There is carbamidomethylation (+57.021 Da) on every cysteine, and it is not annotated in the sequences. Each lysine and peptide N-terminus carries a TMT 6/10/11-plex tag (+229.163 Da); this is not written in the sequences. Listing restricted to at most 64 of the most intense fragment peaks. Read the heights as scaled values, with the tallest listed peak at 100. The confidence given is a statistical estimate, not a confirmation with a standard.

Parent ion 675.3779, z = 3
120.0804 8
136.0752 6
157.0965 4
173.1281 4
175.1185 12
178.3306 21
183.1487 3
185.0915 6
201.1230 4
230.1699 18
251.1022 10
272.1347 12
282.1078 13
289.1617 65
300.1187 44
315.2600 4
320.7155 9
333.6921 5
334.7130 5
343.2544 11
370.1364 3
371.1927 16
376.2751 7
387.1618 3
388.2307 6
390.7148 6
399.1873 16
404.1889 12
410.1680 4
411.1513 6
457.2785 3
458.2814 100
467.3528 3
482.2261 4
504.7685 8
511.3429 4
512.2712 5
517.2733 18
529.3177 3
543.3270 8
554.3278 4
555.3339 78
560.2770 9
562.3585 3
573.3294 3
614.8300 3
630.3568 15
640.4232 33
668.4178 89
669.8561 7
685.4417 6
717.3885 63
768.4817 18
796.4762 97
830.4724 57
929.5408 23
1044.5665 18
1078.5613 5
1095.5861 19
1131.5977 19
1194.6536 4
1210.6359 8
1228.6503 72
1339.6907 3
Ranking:
  LDPIQPSDVLSLLDNR, confident, 99%
Chemical formula: C86[13C]4H151N22[15N]O29
Mass error: -1.7 ppm
Matched intensity: 85%
Bond coverage: 15 of 15
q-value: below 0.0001
Source protein: Sulfhydryl oxidase 2 (QSOX2, Q6ZRP7)
Location: 191-206
Organism: Homo sapiens
Measured neutral mass: 2023.112 Da
Fragment assignments: 157.10 (internal PS-CO) | 173.13 (internal LS-CO) | 175.12 (y1) | 185.09 (internal PS) | 201.12 (internal LS) | 230.17 (tag ion) | 272.13 (y2-NH3) | 282.11 (internal PSD-H2O) | 289.16 (y2) | 300.12 (internal PSD) | 315.26 (a1) | 343.25 (b1) | 387.16 (y3-NH3) | 399.19 (internal PSDV) | 404.19 (y3) | 458.28 (b2) | 512.27 (internal PSDVL) | 517.27 (y4) | 555.33 (b3) | 614.83 (y11^2) | 630.36 (y5) | 640.42 (a4) | 668.42 (b4) | 669.86 (y12-H2O^2) | 717.39 (y6) | 768.48 (a5) | 796.48 (b5) | 830.47 (y7) | 929.54 (y8) | 1044.57 (y9) | 1078.56 (b8-NH3) | 1095.59 (b8) | 1131.60 (y10) | 1194.65 (b9) | 1210.64 (y11-H2O) | 1228.65 (y11) | 1339.69 (y12-NH3)

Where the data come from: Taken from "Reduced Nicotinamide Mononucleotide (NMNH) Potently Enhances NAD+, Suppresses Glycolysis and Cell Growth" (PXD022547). Origin (species): Homo sapiens. Recorded for this sample: material: cultured cells. Peptides were produced with trypsin as the protease. Fragmentation was carried out by HCD, with Orbitrap Fusion Lumos as the instrument.